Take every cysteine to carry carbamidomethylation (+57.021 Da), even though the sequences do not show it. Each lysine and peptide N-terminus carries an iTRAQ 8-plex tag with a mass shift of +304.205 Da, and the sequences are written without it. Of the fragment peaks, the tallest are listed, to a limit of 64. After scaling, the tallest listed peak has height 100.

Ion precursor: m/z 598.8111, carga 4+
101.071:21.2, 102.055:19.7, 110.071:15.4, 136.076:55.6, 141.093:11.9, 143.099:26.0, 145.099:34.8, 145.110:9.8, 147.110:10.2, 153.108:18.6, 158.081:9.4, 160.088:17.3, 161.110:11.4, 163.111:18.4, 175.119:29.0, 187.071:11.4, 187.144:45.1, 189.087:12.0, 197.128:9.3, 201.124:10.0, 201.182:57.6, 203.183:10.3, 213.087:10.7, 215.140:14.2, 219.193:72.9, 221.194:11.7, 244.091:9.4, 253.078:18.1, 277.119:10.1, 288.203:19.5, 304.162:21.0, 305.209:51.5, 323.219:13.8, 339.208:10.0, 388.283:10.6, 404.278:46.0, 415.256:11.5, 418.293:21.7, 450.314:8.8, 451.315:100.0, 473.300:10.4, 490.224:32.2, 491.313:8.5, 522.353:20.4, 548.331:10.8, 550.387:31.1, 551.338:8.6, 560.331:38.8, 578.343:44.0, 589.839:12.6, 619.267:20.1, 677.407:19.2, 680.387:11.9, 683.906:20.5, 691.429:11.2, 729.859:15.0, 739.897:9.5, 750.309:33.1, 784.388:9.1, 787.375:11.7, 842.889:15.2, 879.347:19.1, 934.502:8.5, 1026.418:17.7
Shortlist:
1. VSSIQDKFEMEGEER | almost certain, 99%
Modifications: only the fixed ones; Calculated monoisotopic mass: 2391.2201 Da; Precursor mass error: -2.0 ppm; Bond coverage: 13 of 14; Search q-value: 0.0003; Residues the ladder does not order: G12-E13
Labelled peaks:
175.12 y1
304.16 y2
490.22 y4
619.27 y5
750.31 y6
879.35 y7
1026.42 y8
729.86 y9^2
787.38 y10^2
404.28 b1
491.31 b2
578.34 b3
691.43 b4
934.50 b6
683.91 b7^2
842.89 y11-NH3^2
473.30 b2-H2O
560.33 b3-H2O
101.07 imm. Q
102.06 imm. E

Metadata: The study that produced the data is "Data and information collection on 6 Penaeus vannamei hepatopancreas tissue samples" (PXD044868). The sample derives from Penaeus vannamei. Recorded for this sample: material: hepatopancreas; treatment: white spot syndrome virus infection; time: 12 h post infection. Peptides were produced with trypsin as the protease. For these measurements the instrument was Q Exactive HF.